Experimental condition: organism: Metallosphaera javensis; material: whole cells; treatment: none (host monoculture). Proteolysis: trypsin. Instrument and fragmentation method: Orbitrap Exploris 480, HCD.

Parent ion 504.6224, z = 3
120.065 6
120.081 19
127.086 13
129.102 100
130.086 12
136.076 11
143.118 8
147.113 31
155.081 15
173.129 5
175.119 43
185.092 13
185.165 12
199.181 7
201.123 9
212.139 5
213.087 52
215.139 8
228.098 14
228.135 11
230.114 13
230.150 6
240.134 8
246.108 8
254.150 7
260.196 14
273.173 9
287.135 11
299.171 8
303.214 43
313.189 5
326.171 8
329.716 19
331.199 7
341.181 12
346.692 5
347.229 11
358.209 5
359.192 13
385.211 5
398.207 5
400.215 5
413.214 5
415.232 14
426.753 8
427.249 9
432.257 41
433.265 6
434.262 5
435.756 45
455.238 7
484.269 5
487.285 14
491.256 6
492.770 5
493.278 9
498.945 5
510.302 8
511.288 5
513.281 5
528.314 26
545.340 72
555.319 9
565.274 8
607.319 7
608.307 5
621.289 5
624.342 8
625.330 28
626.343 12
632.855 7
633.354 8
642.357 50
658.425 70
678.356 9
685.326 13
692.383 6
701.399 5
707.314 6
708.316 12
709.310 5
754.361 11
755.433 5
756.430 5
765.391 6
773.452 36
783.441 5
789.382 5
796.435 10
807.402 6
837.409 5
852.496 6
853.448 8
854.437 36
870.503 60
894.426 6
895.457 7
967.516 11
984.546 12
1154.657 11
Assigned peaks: y1 175.119; internal-PD-CO 185.092; b2-H2O 212.139; internal-PD 213.087; internal-LN 228.135; internal-TQ 230.114; b2 230.150; y4²⁺ 273.173; internal-TQG 287.135; internal-QGL 299.171; y2 303.214; internal-PDI 326.171; y5²⁺ 329.716; b3-NH3 341.181; b3 358.209; b4-NH3 398.207; internal-QGLN 413.214; b4 415.232; y7-H2O²⁺ 426.753; y3 432.257; y7²⁺ 435.756; b9²⁺ 484.269; parent-NH3³⁺ 498.945; b5-H2O 510.302; b5-NH3 511.288; b5 528.314; y4 545.340; b6-H2O 624.342; b6-NH3 625.330; y11-H2O²⁺ 632.855; y11-H2O²⁺ isotope 633.354; b6 642.357; y5 658.425; y12²⁺ 692.383; y6-NH3 756.430; y6 773.452; b8-NH3 837.409; y7-H2O 852.496; b8 854.437; y7 870.503; b9 967.516; y8 984.546; y10 1154.657
Proposed sequence: KTQGLNPDILEKR [near certain, 99%]
Chemical formula: C65H114N20O21 | Monoisotopic mass: 1510.8467 Da | Mass error: -0.9 ppm | Explained intensity: 59%